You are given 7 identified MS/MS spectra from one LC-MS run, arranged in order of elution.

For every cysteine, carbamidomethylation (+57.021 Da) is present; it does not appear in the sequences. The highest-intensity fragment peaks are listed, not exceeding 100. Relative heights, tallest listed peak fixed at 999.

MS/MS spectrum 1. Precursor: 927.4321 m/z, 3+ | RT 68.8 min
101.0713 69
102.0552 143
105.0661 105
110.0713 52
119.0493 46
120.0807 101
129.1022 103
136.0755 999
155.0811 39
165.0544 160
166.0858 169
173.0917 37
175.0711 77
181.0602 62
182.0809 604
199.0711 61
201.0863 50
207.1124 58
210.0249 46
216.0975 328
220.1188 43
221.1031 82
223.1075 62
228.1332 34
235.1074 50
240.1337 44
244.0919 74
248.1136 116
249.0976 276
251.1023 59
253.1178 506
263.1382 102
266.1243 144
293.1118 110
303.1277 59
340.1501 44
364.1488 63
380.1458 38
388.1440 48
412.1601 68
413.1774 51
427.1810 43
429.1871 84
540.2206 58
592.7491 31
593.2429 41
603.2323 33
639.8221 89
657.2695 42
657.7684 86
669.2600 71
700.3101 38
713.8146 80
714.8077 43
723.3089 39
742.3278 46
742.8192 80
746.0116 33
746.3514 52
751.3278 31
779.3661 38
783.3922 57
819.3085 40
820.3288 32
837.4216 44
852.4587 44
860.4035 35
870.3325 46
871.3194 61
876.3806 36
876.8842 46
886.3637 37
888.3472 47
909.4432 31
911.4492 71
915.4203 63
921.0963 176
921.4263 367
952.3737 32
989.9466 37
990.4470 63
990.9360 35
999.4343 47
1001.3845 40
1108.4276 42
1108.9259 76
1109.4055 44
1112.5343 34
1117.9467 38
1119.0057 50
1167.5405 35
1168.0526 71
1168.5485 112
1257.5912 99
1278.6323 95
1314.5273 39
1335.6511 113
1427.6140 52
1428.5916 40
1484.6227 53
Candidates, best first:
1) QHYQESDKGEELGPGNVQKEVSSSF via the M+1 peak, highly likely, 90%
Modifications: none; Elemental formula: C118H179N33O45; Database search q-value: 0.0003; Protein match: Mitochondrial carrier homolog 2 (MTCH2, Q9Y6C9); Location: 93-117; Taxon: Homo sapiens; Residues whose order the peaks leave open: Q1-H2, Q4-D7, K8-L12, P14-V17, K19-V21
Annotated peaks:
- 166.0858: y1 +F
- 253.1178: y2 +S
- 340.1501: y3 +S
- 427.1810: y4 +S
- 783.3922: y7 +KEV
- 911.4492: y8 +Q
- 1278.6323: y12
- 639.8221: y12++
- 1335.6511: y13 +G
- 1257.5912: y23++
- 266.1243: b2 +QH
- 429.1871: b3 +Y
- 888.3472: b7
- 751.3278: b13++
- 235.1074: y2-H2O
- 1167.5405: y22-NH3++
- 248.1136: b2-H2O
- 249.0976: b2-NH3
- 412.1601: b3-NH3
- 540.2206: b4-NH3
- 669.2600: b5-NH3
- 870.3325: b7-H2O
- 871.3194: b7-NH3
- 592.7491: b10-H2O++
- 593.2429: b10-NH3++
- 1314.5273: b11-NH3
- 657.2695: b11-H2O++
- 657.7684: b11-NH3++
- 1427.6140: b12-NH3
- 713.8146: b12-H2O++
- 1484.6227: b13-NH3
- 742.3278: b13-H2O++
- 742.8192: b13-NH3++
- 876.3806: b16-H2O++
- 989.9466: b18-H2O++
- 990.4470: b18-NH3++
- 1119.0057: b20-NH3++
- 1168.0526: b21-H2O++
- 1168.5485: b21-NH3++
- 101.0713: a1
- 921.0963: prec-H2O+++
- 921.4263: prec-NH3+++
- 155.0811: GP internal
- 175.0711: SS internal
- 228.1332: VQ internal
- 102.0552: immonium E
- 110.0713: immonium H
- 120.0807: immonium F
- 136.0755: immonium Y
- 876.8842: b16-H2O++ isotope

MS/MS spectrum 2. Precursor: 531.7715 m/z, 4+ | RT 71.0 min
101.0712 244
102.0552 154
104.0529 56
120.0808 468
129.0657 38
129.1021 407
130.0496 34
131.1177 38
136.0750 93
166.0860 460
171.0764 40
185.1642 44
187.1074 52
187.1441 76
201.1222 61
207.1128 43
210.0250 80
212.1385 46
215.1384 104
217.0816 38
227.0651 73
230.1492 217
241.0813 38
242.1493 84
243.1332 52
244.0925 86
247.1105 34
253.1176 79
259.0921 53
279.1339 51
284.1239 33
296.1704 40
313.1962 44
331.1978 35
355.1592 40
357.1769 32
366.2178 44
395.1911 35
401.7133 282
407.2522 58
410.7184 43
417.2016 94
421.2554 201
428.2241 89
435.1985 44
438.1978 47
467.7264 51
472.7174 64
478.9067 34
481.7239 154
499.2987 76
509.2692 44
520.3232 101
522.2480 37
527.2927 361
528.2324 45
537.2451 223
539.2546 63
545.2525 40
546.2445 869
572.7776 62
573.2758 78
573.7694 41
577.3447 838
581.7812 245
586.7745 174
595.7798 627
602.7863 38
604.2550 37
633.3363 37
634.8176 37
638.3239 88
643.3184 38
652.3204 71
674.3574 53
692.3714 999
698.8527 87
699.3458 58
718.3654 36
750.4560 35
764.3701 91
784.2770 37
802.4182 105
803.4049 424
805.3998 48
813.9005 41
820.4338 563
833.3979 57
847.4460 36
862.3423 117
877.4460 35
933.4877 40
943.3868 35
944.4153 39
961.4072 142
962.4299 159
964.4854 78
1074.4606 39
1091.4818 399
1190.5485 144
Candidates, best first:
1) TKTKGDSDEEVIQDGVRVF via the M+1 peak, almost certain, 99%
Modifications: none; Elemental formula: C90H147N25O34; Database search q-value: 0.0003; Protein match: Iron-sulfur cluster assembly 1 homolog, mitochondrial (ISCA1, Q9BUE6); Location: 67-85; Taxon: Homo sapiens; Residues whose order the peaks leave open: T1-K2, K4-S7, R17-V18
Annotated peaks:
- 166.0860: y1 +F
- 421.2554: y3 +RV
- 520.3232: y4 +V
- 577.3447: y5 +G
- 692.3714: y6 +D
- 820.4338: y7 +Q
- 410.7184: y7++
- 230.1492: b2 +TK
- 331.1978: b3 +T
- 718.3654: b7
- 833.3979: b8 +D
- 417.2016: b8++
- 481.7239: b9++ +E
- 1091.4818: b10 +E
- 546.2445: b10++
- 1190.5485: b11 +V
- 595.7798: b11++
- 652.3204: b12++ +I
- 674.3574: y6-H2O
- 802.4182: y7-H2O
- 803.4049: y7-NH3
- 401.7133: y7-H2O++
- 212.1385: b2-H2O
- 472.7174: b9-H2O++
- 1074.4606: b10-NH3
- 537.2451: b10-H2O++
- 586.7745: b11-H2O++
- 643.3184: b12-H2O++
- 805.3998: a8
- 241.0813: EE-H2O internal
- 242.1493: IQ internal
- 244.0925: QD internal
- 259.0921: EE internal
- 313.1962: GVR internal
- 357.1769: IQD internal
- 428.2241: DGVR internal
- 101.0712: immonium Q
- 102.0552: immonium E
- 120.0808: immonium F

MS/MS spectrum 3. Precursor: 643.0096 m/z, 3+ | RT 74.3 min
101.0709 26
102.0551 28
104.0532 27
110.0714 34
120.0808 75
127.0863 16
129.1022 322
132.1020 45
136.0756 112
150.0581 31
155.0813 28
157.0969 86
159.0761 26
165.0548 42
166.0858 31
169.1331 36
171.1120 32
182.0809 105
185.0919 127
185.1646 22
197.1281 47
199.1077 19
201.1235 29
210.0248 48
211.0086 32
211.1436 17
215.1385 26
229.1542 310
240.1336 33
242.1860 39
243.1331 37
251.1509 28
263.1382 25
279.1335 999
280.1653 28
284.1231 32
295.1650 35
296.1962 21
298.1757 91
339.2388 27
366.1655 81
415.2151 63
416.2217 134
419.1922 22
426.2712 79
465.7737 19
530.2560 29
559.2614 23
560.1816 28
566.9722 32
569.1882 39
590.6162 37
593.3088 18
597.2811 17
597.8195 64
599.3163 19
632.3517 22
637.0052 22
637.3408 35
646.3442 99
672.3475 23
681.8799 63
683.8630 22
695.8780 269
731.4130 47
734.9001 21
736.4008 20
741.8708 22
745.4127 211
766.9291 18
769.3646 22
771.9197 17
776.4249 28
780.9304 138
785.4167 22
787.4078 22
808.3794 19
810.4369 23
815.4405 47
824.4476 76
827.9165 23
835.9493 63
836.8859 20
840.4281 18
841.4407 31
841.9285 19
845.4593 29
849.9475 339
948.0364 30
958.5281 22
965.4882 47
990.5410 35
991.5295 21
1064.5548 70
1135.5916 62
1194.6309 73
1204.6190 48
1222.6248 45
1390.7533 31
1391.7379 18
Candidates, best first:
1) SPLKPPRMDTAPVVASPY via the M+1 peak, almost certain, 99%
Modifications: none; Elemental formula: C87H140N22O25S; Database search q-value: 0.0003; Protein match: Zinc finger matrin-type protein 4 (ZMAT4, Q9H898); Location: 121-138; Taxon: Homo sapiens; Residues whose order the peaks leave open: S1-P2, P5-A11
Annotated peaks:
- 182.0809: y1 +Y
- 279.1335: y2 +P
- 366.1655: y3 +S
- 185.0919: b2 +SP
- 298.1757: b3 +L
- 426.2712: b4 +K
- 1194.6309: b11
- 597.8195: b11++
- 646.3442: b12++ +P
- 1390.7533: b13 +V
- 695.8780: b13++
- 745.4127: b14++ +V
- 780.9304: b15++ +A
- 824.4476: b16++ +S
- 419.1922: y4-H2O
- 785.4167: y8-H2O
- 741.8708: y14-H2O++
- 280.1653: b3-H2O
- 637.3408: b12-H2O++
- 736.4008: b14-H2O++
- 771.9197: b15-H2O++
- 815.4405: b16-H2O++
- 157.0969: a2
- 637.0052: prec-NH3+++
- 159.0761: AS internal
- 169.1331: PV-CO internal
- 171.1120: VA internal
- 197.1281: PV internal
- 211.1436: PL internal
- 242.1860: LK internal
- 296.1962: PVV internal
- 339.2388: PLK internal
- 597.2811: PPRMD internal
- 104.0532: immonium M
- 136.0756: immonium Y

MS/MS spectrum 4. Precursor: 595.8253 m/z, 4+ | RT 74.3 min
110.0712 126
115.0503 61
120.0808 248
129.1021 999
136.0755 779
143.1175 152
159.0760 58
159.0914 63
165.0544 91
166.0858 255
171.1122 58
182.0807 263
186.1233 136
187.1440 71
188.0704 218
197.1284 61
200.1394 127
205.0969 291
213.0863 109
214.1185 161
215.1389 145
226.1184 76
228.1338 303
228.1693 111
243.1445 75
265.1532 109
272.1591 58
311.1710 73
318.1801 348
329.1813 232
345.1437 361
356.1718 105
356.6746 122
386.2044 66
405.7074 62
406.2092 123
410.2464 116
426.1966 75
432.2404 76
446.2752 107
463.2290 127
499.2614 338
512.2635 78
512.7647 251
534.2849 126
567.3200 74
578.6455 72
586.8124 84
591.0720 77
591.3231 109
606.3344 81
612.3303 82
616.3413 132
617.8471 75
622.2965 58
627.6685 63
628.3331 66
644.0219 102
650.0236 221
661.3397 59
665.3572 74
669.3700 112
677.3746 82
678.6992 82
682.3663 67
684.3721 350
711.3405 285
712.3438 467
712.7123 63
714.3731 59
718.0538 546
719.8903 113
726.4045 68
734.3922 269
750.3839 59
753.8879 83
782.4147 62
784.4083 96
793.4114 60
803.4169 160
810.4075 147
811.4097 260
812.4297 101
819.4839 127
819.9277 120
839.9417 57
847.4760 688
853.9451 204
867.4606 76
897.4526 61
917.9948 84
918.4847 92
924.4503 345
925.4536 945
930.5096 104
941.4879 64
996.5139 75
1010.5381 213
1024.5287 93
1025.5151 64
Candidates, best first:
1) GGLTGLNKAETAAKHGEAQVKIW via the M+1 peak, almost certain, 99%
Modifications: none; Elemental formula: C105H171N31O32; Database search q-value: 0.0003; Residues whose order the peaks leave open: N7-K8, A12-K14, G16-A18, Q19-V20
Annotated peaks:
- 205.0969: y1 +W
- 318.1801: y2 +I
- 446.2752: y3 +K
- 930.5096: y8
- 534.2849: y9++ +H
- 669.3700: y12++ +AAK
- 719.8903: y13++ +T
- 784.4083: y14++ +E
- 819.9277: y15++ +A
- 627.6685: y17+++ +NK
- 665.3572: y18+++ +L
- 684.3721: y19+++ +G
- 718.0538: y20+++ +T
- 115.0503: b2 +GG
- 228.1338: b3 +L
- 329.1813: b4 +T
- 386.2044: b5 +G
- 853.9451: b18++
- 811.4097: y15-NH3++
- 311.1710: b4-H2O
- 1024.5287: b11-H2O
- 1025.5151: b11-NH3
- 200.1394: a3
- 591.0720: prec-H2O++++
- 591.3231: prec-NH3++++
- 272.1591: GLT internal
- 110.0712: immonium H
- 159.0914: immonium W

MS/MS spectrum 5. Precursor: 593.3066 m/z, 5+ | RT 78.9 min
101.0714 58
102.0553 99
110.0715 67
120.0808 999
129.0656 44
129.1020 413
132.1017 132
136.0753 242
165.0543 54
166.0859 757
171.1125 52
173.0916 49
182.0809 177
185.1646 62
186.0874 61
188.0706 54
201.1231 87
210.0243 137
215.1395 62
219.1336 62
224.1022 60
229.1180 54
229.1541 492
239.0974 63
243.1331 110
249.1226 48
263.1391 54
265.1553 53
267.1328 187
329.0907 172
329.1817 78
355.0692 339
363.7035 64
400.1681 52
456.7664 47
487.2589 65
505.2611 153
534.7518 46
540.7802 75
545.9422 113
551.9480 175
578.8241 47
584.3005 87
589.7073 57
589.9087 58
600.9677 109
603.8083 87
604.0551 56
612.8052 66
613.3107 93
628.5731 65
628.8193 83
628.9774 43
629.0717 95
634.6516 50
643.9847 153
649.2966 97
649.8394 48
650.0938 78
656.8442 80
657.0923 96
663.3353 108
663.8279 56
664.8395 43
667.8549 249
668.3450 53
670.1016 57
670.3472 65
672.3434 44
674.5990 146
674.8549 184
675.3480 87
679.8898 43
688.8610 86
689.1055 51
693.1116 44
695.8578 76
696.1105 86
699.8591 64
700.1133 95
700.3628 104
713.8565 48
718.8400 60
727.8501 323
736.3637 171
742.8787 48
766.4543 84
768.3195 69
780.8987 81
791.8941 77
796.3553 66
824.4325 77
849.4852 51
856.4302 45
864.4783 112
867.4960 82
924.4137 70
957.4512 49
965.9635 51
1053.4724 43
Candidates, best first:
1) RGGARVEPADASGTEKAFEPATGRVIATF via the M+1 peak, almost certain, 99%
Modifications: none; Elemental formula: C128H205N39O42; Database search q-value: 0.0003; Protein match: 4-trimethylaminobutyraldehyde dehydrogenase (ALDH9A1, P49189); Location: 15-43; Taxon: Homo sapiens; Residues whose order the peaks leave open: R1-E7, P8-D10, P20-A27
Annotated peaks:
- 166.0859: y1 +F
- 267.1328: y2 +T
- 363.7035: b7++
- 505.2611: b10++ +PAD
- 540.7802: b11++ +A
- 584.3005: b12++ +S
- 612.8052: b13++ +G
- 663.3353: b14++ +T
- 727.8501: b15++ +E
- 791.8941: b16++ +K
- 551.9480: b17+++ +A
- 600.9677: b18+++ +F
- 643.9847: b19+++ +E
- 249.1226: y2-H2O
- 603.8083: b13-H2O++
- 718.8400: b15-H2O++
- 589.7073: prec-NH3^5
- 186.0874: GGA internal
- 329.1817: EKA internal
- 102.0553: immonium E
- 120.0808: immonium F
- 589.9087: prec-NH3^5 isotope
- 613.3107: b13++ isotope

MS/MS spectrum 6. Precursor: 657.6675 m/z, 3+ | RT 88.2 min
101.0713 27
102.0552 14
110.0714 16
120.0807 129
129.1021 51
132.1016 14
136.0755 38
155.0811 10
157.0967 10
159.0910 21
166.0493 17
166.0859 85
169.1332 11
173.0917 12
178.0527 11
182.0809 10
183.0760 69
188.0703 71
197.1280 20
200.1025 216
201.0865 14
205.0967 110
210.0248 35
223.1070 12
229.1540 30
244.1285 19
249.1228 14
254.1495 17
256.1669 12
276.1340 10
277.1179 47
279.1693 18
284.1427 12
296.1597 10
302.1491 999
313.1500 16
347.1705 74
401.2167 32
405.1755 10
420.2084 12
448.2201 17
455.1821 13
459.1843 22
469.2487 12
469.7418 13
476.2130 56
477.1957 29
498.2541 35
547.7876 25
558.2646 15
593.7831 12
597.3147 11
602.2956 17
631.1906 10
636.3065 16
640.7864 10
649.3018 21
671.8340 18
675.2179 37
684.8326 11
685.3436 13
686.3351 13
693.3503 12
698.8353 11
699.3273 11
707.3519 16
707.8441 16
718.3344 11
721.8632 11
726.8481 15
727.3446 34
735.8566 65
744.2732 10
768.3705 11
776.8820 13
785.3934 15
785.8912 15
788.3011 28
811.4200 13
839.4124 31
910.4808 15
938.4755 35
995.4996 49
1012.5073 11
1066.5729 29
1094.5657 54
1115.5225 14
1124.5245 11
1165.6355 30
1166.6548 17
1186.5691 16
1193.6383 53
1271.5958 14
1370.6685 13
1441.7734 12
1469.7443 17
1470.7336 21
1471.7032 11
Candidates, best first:
1) AQFEPSQRQNQVGVVPW via the M+1 peak, almost certain, 99%
Modifications: none; Elemental formula: C88H132N26O26; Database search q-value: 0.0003; Protein match: ATP-dependent RNA helicase A (DHX9, Q08211); Location: 316-332; Taxon: Homo sapiens; Residues whose order the peaks leave open: A1-Q2, P5-N10, Q11-V12
Annotated peaks:
- 205.0967: y1 +W
- 302.1491: y2 +P
- 401.2167: y3 +V
- 200.1025: b2 +AQ
- 347.1705: b3 +F
- 476.2130: b4 +E
- 593.7831: b10++
- 707.3519: b12++ +QV
- 735.8566: b13++ +G
- 785.3934: b14++ +V
- 183.0760: b2-NH3
- 459.1843: b4-NH3
- 649.3018: b11-NH3++
- 698.8353: b12-NH3++
- 726.8481: b13-H2O++
- 727.3446: b13-NH3++
- 776.8820: b14-NH3++
- 448.2201: a4
- 129.1021: VG-CO internal
- 157.0967: VG internal
- 169.1332: VP-CO internal
- 197.1280: VP internal
- 249.1228: FE-CO internal
- 256.1669: VGV internal
- 276.1340: QF internal
- 277.1179: FE internal
- 313.1500: PSQ internal
- 405.1755: QFE internal
- 469.2487: PSQR internal
- 101.0713: immonium Q
- 102.0552: immonium E
- 120.0807: immonium F
- 159.0910: immonium W
- 785.8912: b14++ isotope

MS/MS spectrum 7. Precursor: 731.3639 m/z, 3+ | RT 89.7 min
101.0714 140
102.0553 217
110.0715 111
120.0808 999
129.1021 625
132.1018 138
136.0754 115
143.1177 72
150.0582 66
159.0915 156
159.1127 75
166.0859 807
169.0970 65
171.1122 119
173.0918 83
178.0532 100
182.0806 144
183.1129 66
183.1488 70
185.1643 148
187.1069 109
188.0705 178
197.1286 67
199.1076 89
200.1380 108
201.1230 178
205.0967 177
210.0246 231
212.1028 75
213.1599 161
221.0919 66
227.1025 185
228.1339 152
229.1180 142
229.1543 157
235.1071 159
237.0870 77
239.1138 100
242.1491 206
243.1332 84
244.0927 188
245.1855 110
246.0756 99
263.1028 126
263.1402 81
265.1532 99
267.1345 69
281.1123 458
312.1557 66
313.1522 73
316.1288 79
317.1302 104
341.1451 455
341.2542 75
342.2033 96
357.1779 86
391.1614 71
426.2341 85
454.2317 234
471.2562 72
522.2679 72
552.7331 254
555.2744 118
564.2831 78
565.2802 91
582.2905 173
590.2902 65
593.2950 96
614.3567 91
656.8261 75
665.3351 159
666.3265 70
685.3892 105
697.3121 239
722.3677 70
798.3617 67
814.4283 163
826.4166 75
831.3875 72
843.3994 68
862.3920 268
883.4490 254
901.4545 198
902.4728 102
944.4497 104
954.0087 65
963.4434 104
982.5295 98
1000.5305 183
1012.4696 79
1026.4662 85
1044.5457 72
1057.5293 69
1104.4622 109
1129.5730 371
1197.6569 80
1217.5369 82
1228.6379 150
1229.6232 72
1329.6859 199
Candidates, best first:
1) KIVSGEAESVEVTPENLQDF via the M+1 peak, almost certain, 99%
Modifications: none; Elemental formula: C95H151N23O36; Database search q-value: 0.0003; Protein match: Lon protease homolog, mitochondrial (LONP1, P36776); Location: 726-745; Taxon: Homo sapiens; Residues whose order the peaks leave open: K1-V3, S4-A7, P14-Q18
Annotated peaks:
- 166.0859: y1 +F
- 281.1123: y2 +D
- 862.3920: y7
- 963.4434: y8 +T
- 341.2542: b3 +KIV
- 685.3892: b7
- 814.4283: b8 +E
- 901.4545: b9 +S
- 1000.5305: b10 +V
- 1129.5730: b11 +E
- 1228.6379: b12 +V
- 1329.6859: b13 +T
- 263.1028: y2-H2O
- 391.1614: y3-H2O
- 883.4490: b9-H2O
- 826.4166: b16-H2O++
- 341.1451: PEN internal
- 357.1779: ENL internal
- 454.2317: PENL internal
- 582.2905: PENLQ internal
- 697.3121: PENLQD internal
- 101.0714: immonium Q
- 102.0553: immonium E
- 120.0808: immonium F

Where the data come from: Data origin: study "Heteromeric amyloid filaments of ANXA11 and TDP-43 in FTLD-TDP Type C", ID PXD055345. The sample is from Homo sapiens. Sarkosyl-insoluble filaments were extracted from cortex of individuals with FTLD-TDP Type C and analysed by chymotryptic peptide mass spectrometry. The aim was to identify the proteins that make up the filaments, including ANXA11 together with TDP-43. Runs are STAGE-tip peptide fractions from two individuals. The sample: material: prefrontal cortex, sarkosyl-insoluble filament extract; clinical group: FTLD-TDP type C; extract: sarkosyl-insoluble, chymotrypsin digest; fraction: 1. The digesting enzyme was chymotrypsin. Instrument: Q Exactive Plus, HCD.